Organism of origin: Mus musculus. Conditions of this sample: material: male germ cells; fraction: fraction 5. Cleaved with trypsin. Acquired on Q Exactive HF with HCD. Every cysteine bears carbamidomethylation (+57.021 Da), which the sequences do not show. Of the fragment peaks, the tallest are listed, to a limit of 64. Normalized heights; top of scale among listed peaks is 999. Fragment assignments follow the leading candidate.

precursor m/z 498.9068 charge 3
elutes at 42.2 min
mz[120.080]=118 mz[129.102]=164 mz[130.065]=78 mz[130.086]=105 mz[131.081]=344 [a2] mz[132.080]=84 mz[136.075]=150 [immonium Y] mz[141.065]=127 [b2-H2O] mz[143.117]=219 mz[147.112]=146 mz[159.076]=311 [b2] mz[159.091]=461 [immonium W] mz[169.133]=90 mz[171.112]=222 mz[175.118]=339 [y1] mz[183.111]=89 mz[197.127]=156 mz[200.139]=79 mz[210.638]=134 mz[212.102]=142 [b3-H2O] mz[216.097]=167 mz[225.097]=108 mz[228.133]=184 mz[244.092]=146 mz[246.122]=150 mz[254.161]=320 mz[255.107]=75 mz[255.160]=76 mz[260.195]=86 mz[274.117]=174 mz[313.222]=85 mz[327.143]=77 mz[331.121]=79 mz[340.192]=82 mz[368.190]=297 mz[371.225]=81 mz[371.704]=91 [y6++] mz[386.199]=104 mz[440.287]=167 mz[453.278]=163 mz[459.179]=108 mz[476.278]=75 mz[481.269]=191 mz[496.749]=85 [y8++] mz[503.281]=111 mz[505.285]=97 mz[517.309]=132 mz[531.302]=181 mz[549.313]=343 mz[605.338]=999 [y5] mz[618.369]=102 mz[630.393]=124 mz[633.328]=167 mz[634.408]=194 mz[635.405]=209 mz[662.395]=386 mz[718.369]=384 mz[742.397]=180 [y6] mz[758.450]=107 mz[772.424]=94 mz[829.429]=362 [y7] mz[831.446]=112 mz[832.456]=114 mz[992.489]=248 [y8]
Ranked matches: {"ASASWYSHPVYAR": "99%"}
Modified residues: none
Formula: C69H95N19O19
Calculated monoisotopic mass: 1493.7052 Da
Precursor mass error: -4.4 ppm
Explained intensity: 34%
Organism: Mus musculus
Neutral mass: 1493.699 Da